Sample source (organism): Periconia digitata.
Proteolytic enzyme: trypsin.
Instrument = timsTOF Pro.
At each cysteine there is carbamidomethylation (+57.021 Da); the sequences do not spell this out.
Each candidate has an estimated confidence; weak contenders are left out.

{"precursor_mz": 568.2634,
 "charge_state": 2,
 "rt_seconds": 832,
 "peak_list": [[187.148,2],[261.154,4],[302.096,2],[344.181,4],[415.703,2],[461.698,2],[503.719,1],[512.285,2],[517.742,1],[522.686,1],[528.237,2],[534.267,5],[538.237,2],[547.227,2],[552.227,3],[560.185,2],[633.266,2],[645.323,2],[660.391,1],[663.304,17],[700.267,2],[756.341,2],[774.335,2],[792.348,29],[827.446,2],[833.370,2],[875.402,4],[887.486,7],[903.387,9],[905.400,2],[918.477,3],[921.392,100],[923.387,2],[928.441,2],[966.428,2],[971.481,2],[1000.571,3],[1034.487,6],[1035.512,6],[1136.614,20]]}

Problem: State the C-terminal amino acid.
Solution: It is lysine (K).

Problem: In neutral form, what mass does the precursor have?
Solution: 1134.512 Da. Working: subtract the proton mass 1.00728 from the m/z, then multiply by 2.

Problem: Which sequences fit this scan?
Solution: TLEEECLGGK (confidence 0.99)

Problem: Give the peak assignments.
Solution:
921.392 y8
792.348 y7
663.304 y6
903.387 y8-H2O
1034.487 y9
534.267 y5
261.154 y3
344.181 b3
774.335 y7-H2O
517.742 y9^2+

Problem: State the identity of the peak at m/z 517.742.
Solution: The peak at m/z 517.742 is assigned to y9^2+, which represents the last 9 residues (LEEECLGGK), charge 2+.

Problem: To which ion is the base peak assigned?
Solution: The identity of the m/z 921.392 peak is y8: the last 8 residues (EEECLGGK), charge 1+.